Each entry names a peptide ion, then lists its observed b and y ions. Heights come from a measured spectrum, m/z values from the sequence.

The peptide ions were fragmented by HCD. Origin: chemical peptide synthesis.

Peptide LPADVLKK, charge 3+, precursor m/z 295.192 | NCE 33
147.113	749	y1
194.650	10	y3++
211.144	40	b2
244.184	50	y4++
275.208	999	y2
282.181	20	b3
301.697	30	y5++
337.216	80	y6++
385.742	70	y7++
388.292	500	y3
397.208	120	b4
487.360	310	y4
496.277	50	b5
602.387	380	y5
673.424	470	y6

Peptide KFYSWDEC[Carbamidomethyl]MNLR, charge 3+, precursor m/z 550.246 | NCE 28
175.119	120	y1
267.147	60	y4++
276.171	80	b2
288.203	140	y2
347.162	230	y5++
356.676	60	b5++
402.246	639	y3
411.683	30	y6++
414.190	30	b6++
439.234	210	b3
469.197	30	y7++
478.711	50	b7++
526.266	200	b4
533.286	999	y4
562.237	20	y8++
693.317	919	y5
712.345	210	b5
822.360	310	y6
827.372	490	b6
937.387	180	y7
956.415	220	b7
1116.446	80	b8

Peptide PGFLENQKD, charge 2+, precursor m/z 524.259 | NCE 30
134.045	50	y1
155.081	899	b2
262.140	450	y2
302.150	999	b3
390.198	120	y3
415.234	380	b4
447.222	70	y7++
457.740	40	b8++
504.241	360	y4
544.277	400	b5
633.284	450	y5
658.320	130	b6
746.368	410	y6
786.378	220	b7
893.436	340	y7
950.458	839	y8

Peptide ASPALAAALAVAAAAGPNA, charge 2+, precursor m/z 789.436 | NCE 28
256.129	110	b3
327.166	240	b4
429.209	999	y5
440.250	380	b5
500.246	679	y6
511.287	529	b6
571.283	450	y7
582.325	529	b7
642.321	539	y8
653.362	779	b8
741.389	380	y9
766.446	809	b9
812.426	350	y10
837.483	909	b10
925.510	150	y11
936.551	490	b11
1007.588	290	b12
1078.625	200	b13
1149.663	100	b14

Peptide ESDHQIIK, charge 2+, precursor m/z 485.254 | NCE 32
147.113	999	y1
217.082	70	b2
260.197	310	y2
319.703	190	y5++
373.281	70	y3
377.216	120	y6++
420.732	410	y7++
469.168	100	b4
501.340	150	y4
597.226	410	b5
638.398	180	y5
710.310	490	b6
753.425	130	y6
823.394	120	b7

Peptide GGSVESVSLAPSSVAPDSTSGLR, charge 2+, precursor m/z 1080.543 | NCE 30
175.119	20	y1
202.082	10	b3
301.151	20	b4
430.193	30	b5
432.257	20	y4
517.225	20	b6
616.294	20	b7
620.336	150	y6
703.326	10	b8
832.416	170	y8
887.447	30	b10
903.453	140	y9
1002.521	30	y10
1089.553	30	y11
1176.585	40	y12
1273.638	999	y13
1344.675	350	y14
1457.759	70	y15
1544.792	190	y16
1643.860	20	y17
1730.892	20	y18

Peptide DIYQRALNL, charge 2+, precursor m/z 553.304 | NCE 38
132.102	121	y1
229.118	327	b2
246.145	121	y2
338.674	17	b5++
374.193	34	b6++
586.367	172	y5
676.341	207	b5
714.426	310	y6
747.378	551	b6
860.462	241	b7
877.489	999	y7
974.505	138	b8

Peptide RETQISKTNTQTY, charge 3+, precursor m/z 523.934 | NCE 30
182.081	999	y1
258.132	80	b4++
283.129	649	y2
286.151	50	b2
358.190	70	b6++
387.199	170	b3
472.762	50	b8++
515.257	859	b4
529.783	160	b9++
580.307	190	b10++
628.341	679	b5
644.336	320	b11++
694.860	160	b12++
715.373	320	b6
843.468	100	b7
942.453	80	y8
944.516	50	b8

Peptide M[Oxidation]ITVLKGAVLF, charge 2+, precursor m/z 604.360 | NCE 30
166.086	569	y1
261.127	879	b2
279.170	549	y2
362.174	360	b3
380.225	30	b7++
415.744	140	b8++
461.243	210	b4
465.278	130	b9++
474.300	30	y9++
574.327	220	b5
634.392	250	y6
702.422	40	b6
747.476	370	y7
759.443	60	b7
830.480	579	b8
846.545	300	y8
929.549	689	b9
947.592	999	y9
1042.633	140	b10

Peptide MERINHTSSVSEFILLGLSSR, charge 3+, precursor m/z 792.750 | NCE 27
175.119	50	y1
349.183	60	y3
391.192	60	b6++
441.716	120	b7++
462.267	90	y4
485.232	50	b8++
519.289	869	y5
528.748	130	b9++
578.282	160	b10++
621.798	190	b11++
632.373	589	y6
644.318	80	b5
686.320	719	b12++
745.457	659	y7
759.854	999	b13++
781.377	100	b6
816.396	809	b14++
858.541	400	y8
872.938	509	b15++
929.480	230	b16++
1005.609	300	y9
1058.579	60	y19++
1134.652	110	y10
1155.557	90	b10
1221.684	430	y11
1320.752	80	y12
1407.784	90	y13
1494.816	90	y14
1518.701	70	b13